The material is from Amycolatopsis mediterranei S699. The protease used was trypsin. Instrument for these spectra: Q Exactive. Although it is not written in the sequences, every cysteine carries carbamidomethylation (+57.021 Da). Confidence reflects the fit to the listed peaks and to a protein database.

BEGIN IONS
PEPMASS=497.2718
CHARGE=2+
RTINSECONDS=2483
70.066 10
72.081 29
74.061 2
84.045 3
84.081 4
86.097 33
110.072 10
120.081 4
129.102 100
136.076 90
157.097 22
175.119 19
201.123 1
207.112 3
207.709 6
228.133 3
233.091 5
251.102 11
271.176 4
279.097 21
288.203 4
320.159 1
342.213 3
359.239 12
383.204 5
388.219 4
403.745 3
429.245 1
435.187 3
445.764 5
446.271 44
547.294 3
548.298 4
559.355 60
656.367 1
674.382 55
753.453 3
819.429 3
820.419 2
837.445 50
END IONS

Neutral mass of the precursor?
Result 992.529 Da; calc: (m/z − 1.00728) × 2.

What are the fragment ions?
a2 129.10
imm. Y 136.08
y5 559.36
y6 674.38
y7 837.45
y4 446.27
imm. L/I 86.10
imm. V 72.08
b2 157.10
int. YD 279.10
y1 175.12
y3 359.24
int. YD-CO 251.10
y2-NH3 271.18
y2 288.20
y3-NH3 342.21
b4 435.19
b8 819.43
y7-NH3 820.42
y6-H2O 656.37
int. LS 201.12
b3 320.16
y4-NH3 429.25

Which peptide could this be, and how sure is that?
GVYDLSALR (99%)